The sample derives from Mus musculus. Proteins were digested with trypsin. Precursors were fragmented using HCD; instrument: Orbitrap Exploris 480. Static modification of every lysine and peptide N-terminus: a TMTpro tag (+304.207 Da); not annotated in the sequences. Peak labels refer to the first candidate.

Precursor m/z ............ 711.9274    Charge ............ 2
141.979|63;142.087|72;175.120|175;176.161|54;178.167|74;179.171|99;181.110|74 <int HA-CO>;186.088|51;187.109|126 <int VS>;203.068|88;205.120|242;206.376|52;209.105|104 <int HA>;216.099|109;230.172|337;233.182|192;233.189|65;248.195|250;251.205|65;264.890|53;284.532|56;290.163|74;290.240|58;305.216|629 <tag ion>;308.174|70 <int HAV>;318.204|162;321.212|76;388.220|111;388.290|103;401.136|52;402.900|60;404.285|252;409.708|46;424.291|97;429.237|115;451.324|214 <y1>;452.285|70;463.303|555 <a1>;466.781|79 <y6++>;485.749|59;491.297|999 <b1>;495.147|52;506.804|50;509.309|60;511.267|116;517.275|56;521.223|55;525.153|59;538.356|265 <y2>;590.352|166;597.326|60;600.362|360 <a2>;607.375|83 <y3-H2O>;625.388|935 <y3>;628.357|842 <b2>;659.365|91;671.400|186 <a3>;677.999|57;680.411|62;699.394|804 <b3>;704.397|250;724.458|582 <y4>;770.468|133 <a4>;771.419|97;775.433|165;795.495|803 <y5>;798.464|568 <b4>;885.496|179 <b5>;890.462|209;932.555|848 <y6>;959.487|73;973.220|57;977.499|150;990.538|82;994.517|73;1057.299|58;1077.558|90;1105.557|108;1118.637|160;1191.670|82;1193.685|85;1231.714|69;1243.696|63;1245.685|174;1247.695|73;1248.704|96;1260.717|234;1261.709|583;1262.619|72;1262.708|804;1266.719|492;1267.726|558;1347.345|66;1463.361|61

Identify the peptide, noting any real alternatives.
WHAVSSK
Conf.: confident

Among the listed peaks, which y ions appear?
y1, y2, y3, y4, y5 and y6.

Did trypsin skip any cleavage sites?
Zero missed sites.

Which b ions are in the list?
b1, b2, b3, b4 and b5.

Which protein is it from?
Microtubule-actin cross-linking factor 1, isoforms 6/7 (Macf1, Q69ZZ9), residues 2342 to 2348.